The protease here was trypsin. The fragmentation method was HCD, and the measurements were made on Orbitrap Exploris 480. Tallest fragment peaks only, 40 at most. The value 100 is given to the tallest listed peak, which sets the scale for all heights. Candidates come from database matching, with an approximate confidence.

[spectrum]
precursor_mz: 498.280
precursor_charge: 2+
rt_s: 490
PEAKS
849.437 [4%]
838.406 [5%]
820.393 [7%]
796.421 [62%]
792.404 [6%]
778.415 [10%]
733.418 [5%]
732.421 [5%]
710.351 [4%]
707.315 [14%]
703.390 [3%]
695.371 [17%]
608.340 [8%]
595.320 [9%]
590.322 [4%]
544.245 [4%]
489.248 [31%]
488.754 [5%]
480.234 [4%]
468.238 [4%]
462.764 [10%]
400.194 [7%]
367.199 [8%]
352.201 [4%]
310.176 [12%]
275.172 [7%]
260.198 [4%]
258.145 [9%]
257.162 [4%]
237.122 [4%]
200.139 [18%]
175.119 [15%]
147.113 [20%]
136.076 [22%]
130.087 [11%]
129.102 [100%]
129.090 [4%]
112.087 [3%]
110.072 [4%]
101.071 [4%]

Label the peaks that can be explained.
129.102 [y1-H2O] | 796.421 [y7] | 136.076 [imm. Y] | 147.113 [y1] | 200.139 [b2] | 695.371 [y6] | 130.087 [y1-NH3] | 462.764 [y8^2] | 778.415 [y7-H2O] | 258.145 [y2-NH3] | 608.340 [y5] | 275.172 [y2] | 257.162 [y2-H2O] | 101.071 [imm. Q]

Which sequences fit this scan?
AKTSGYIQK
Match probability: 0.99
Another precursor seems to contribute: RQDGSYIR/2 at m/z 497.76, with 175.119 [y1] | 400.194 [b3] | 544.245 [b5] | 595.320 [y5] | 707.315 [b6] | 710.351 [y6] | 820.393 [b7] | 838.406 [y7]